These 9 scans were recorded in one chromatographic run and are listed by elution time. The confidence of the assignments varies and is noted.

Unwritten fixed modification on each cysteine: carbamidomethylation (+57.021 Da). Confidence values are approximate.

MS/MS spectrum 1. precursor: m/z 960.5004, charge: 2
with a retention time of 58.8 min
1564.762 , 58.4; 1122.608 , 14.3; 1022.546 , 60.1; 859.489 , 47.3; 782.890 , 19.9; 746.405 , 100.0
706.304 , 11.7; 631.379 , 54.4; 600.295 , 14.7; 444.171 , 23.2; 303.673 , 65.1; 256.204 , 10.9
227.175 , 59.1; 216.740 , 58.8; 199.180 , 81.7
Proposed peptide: LIEPSSGDVYIN(deam)GKDIAK
ID confidence: fairly confident, 90%
Fragment matches:
a(2): 199.180
b(2): 227.175
PSSGD internal: 444.171
y(6): 631.379
y(7): 746.405
y(15)(2+): 782.890
y(8): 859.489
y(9): 1022.546
y(15): 1564.762

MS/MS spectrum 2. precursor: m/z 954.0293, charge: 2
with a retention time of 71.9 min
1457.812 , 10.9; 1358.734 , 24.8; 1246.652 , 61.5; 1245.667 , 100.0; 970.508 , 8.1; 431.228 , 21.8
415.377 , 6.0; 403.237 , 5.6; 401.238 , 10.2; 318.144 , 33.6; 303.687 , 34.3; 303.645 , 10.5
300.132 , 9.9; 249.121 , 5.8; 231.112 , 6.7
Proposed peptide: FTSIVLPNSTSIEKIEK selected as M+1
ID confidence: fairly confident, 90%
Fragment matches:
b(2)-18: 231.112
b(2): 249.121
b(3)-18: 318.144
TSIV internal: 401.238
b(4)-18: 431.228
y(11): 1245.667
y(12): 1358.734
y(13): 1457.812

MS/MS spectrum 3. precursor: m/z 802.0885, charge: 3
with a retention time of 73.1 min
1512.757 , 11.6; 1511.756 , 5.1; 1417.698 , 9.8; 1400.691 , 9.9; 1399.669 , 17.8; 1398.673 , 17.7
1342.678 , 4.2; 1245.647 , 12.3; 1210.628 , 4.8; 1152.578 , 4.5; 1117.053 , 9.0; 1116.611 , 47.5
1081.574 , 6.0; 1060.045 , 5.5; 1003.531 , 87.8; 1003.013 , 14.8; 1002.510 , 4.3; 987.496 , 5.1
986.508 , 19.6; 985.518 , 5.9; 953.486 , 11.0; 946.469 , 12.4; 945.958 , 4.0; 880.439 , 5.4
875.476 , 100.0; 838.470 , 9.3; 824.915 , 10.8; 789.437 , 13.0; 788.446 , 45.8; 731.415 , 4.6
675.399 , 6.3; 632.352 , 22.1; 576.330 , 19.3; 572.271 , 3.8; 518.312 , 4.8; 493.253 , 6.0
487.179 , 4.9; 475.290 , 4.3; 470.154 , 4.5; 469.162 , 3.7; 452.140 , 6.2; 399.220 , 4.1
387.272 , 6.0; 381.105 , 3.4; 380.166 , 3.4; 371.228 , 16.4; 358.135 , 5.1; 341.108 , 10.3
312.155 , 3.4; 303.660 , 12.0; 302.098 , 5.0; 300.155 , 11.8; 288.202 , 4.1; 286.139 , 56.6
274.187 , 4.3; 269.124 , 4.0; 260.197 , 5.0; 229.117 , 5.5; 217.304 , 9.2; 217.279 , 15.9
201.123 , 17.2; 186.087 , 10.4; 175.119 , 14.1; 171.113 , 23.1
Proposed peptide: VADILNQHLGMEKDYVTSQLK selected as M+2
ID confidence: tentative, 60%
Close rivals: VADILN(deam)QHLGMEKDYVTSQLK selected as M+1 - doubtful, 30%; VADILNQ(deam)HLGMEKDYVTSQLK selected as M+1 - doubtful, 5%
Fragment matches, taking the likeliest candidate:
b(2): 171.113
y(2): 260.197
b(3): 286.139
ADI internal: 300.155
y(3)-17: 371.228
NQH internal: 380.166
b(4): 399.220
y(4): 475.290
y(5): 576.330
y(6): 675.399
y(14)(2+): 824.915
y(7): 838.470
y(15)-17(2+): 880.439
y(16)(2+): 945.958
y(8): 953.486
y(17)(2+): 1002.510
y(17)(2+) iso1: 1003.013
y(9): 1081.574
y(10): 1210.628
y(12): 1398.673
y(12) iso1: 1399.669
y(13): 1511.756
y(13) iso1: 1512.757

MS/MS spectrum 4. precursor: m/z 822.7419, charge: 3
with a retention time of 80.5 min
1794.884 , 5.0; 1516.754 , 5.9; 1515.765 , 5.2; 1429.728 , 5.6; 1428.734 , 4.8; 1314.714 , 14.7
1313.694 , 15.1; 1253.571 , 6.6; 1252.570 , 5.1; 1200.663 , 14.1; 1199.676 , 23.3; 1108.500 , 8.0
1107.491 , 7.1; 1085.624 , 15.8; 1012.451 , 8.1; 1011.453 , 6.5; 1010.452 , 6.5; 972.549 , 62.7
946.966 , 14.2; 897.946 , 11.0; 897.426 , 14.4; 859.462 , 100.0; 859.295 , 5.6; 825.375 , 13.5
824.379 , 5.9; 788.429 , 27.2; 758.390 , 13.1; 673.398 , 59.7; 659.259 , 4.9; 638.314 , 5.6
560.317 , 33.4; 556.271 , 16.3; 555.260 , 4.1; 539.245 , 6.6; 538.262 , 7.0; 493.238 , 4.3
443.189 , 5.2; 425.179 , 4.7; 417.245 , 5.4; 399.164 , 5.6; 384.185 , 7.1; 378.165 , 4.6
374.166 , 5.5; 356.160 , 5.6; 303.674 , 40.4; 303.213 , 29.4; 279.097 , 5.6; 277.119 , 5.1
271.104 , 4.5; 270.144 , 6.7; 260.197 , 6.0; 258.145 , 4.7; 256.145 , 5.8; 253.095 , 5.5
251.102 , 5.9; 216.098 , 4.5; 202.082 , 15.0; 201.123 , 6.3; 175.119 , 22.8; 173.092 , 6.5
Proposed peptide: ATNSSLVYDSNN(deam)NLIADLGAEKR
ID confidence: tentative, 40%
Close rivals: ATNSSLVYDSN(deam)NNLIADLGAEKR - doubtful, 30%; ATNSSLVYDSNNN(deam)LIADLGAEKR - doubtful, 30%
Fragment matches, taking the likeliest candidate:
b(2): 173.092
y(1): 175.119
SL internal: 201.123
NS internal: 202.082
TN internal: 216.098
YD-28 internal: 251.102
EK internal: 258.145
YD internal: 279.097
y(2): 303.213
b(4)-18: 356.160
b(4): 374.166
VYD internal: 378.165
b(5)-18: 443.189
b(6)-18: 556.271
y(5): 560.317
y(6): 673.398
y(14)(2+): 758.390
y(7): 788.429
y(8): 859.462
y(16)(2+): 897.426
y(17)(2+): 946.966
y(9): 972.549
y(10): 1085.624
y(11): 1199.676
y(12): 1314.714
y(13): 1428.734
y(13) iso1: 1429.728
y(14): 1515.765

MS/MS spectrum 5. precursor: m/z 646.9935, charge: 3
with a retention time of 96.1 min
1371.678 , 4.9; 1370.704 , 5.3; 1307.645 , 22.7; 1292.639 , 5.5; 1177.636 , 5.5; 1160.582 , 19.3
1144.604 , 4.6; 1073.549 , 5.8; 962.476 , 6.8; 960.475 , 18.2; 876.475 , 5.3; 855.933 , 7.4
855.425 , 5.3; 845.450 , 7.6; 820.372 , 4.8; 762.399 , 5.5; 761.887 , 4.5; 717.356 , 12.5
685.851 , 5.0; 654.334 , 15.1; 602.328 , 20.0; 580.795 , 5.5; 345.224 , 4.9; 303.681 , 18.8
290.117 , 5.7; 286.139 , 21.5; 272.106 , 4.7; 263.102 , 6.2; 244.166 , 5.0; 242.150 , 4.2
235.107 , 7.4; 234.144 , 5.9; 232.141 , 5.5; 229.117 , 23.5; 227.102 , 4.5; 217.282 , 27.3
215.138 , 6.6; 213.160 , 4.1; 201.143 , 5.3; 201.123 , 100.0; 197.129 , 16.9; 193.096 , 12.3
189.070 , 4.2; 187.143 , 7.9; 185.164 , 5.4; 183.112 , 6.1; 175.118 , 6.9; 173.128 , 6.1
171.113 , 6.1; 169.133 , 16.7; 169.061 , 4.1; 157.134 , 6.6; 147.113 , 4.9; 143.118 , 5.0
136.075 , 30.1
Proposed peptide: DLGMTIFSLDKDQEIGR selected as M+1
ID confidence: confident, 99%
Fragment matches:
LG-28 internal: 143.118
LG internal: 171.113
y(1): 175.118
TI-28 internal: 187.143
GM internal: 189.070
TI-18 internal: 197.129
a(2): 201.123
TI internal: 215.138
b(2): 229.117
y(2): 232.141
FS internal: 235.107
GMT-18 internal: 272.106
b(3): 286.139
GMT internal: 290.117
y(3): 345.224
y(10)(2+): 580.795
y(5): 602.328
y(11)(2+): 654.334
y(6): 717.356
y(7): 845.450
y(15)(2+): 855.425
y(15)(2+) iso1: 855.933
y(8): 960.475
y(9): 1073.549
y(10): 1160.582
y(11): 1307.645

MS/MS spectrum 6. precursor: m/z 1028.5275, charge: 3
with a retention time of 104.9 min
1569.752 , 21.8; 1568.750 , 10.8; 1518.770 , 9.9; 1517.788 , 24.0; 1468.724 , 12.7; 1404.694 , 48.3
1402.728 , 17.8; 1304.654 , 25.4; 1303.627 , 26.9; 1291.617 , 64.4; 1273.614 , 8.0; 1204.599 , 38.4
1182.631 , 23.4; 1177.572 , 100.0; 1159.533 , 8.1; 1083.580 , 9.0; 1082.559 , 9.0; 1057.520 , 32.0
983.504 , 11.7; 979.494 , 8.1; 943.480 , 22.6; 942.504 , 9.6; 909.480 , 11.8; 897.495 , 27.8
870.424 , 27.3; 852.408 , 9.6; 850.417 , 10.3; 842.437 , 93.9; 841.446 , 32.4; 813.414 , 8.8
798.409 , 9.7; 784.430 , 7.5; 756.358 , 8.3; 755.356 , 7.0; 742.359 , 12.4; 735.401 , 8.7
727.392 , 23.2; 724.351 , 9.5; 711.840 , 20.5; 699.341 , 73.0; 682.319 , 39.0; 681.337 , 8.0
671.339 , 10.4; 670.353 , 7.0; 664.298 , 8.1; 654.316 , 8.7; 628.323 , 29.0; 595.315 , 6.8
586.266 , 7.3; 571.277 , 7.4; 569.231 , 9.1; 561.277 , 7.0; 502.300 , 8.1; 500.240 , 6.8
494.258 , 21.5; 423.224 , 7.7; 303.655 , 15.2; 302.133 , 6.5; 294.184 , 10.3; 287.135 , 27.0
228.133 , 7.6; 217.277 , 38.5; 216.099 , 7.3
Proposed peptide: AGAGTNNIPITEATEAGIVVFNTPGAN(deam)ANAVK
ID confidence: leaning, 80%
Fragment matches:
GAGT internal: 287.135
TEA internal: 302.133
y(5): 502.300
b(7)-17: 569.231
b(7): 586.266
y(7)-17: 671.339
b(8)-18: 681.337
b(8)-17: 682.319
b(8): 699.341
y(9): 842.437
b(10): 909.480
y(10): 943.480
y(11): 1057.520
y(12): 1204.599
y(14): 1402.728
b(17): 1568.750

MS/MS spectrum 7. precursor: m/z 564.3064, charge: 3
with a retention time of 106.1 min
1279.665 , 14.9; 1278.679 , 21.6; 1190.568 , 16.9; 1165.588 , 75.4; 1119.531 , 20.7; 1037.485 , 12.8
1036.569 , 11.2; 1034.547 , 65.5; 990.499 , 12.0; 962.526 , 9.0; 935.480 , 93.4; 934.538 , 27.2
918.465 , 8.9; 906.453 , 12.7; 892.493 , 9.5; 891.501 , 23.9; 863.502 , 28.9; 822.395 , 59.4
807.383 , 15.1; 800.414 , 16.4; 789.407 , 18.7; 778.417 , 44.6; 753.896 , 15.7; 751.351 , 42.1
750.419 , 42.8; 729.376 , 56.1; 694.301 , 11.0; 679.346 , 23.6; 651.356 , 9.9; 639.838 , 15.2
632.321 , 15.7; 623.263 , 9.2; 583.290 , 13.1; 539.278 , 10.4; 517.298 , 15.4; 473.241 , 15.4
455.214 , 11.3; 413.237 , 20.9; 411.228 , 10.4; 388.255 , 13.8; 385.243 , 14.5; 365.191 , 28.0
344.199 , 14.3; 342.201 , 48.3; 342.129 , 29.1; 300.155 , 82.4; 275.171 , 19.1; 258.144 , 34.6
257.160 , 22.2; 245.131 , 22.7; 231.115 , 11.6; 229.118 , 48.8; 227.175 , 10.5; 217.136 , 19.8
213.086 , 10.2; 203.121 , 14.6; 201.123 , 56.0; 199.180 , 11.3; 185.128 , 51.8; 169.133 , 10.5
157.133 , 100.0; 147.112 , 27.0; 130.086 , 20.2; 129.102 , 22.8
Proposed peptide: no confident match

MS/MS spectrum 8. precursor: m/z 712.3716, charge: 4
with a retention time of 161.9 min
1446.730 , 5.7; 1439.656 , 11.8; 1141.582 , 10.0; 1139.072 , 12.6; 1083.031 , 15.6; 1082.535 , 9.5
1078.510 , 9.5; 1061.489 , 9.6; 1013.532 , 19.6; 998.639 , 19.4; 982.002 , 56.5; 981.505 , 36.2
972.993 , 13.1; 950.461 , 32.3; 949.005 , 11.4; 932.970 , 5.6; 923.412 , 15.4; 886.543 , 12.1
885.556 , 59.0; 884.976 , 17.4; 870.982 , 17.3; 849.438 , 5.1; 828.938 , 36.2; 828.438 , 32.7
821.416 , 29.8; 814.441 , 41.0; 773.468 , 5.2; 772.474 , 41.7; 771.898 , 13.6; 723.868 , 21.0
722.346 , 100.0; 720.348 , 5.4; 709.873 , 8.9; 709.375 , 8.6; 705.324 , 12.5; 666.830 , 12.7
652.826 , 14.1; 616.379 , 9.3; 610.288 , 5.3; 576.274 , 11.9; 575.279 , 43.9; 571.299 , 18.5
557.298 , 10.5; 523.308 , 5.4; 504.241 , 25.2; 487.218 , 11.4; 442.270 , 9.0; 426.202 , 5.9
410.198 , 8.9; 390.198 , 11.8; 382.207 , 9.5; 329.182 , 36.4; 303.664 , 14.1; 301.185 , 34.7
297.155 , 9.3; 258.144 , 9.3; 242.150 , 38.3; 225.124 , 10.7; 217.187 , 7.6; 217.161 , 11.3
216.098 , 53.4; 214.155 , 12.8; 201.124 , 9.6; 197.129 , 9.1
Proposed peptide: unknown

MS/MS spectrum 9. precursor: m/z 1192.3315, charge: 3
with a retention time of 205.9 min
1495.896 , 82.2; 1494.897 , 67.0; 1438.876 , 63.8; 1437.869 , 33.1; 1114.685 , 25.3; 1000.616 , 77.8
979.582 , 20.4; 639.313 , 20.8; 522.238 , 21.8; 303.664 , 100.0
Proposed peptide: ENPQAVIDAVAETELITTAIGPNILPFIAQLIAK selected as M+1
ID confidence: tentative, 50%
Close rivals: ENPQAVIDAVAETELITTAIGPN(deam)ILPFIAQLIAK - doubtful, 5%
Fragment matches, taking the likeliest candidate:
b(5)-18: 522.238
b(6): 639.313
y(9): 1000.616
y(13): 1437.869
y(13) iso1: 1438.876
y(14): 1494.897
y(14) iso1: 1495.896

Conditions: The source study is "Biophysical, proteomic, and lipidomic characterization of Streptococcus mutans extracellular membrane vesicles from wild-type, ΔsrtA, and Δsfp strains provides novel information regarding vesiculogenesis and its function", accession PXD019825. Species sampled: Streptococcus mutans serotype C. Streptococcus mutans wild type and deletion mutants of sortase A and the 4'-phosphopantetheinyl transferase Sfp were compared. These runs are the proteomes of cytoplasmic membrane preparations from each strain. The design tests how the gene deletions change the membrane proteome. The sample: material: cytoplasmic membrane; medium: Terleckyj defined medium; genotype: wild type. Digestion was done with trypsin. The spectra were recorded on Q Exactive HF.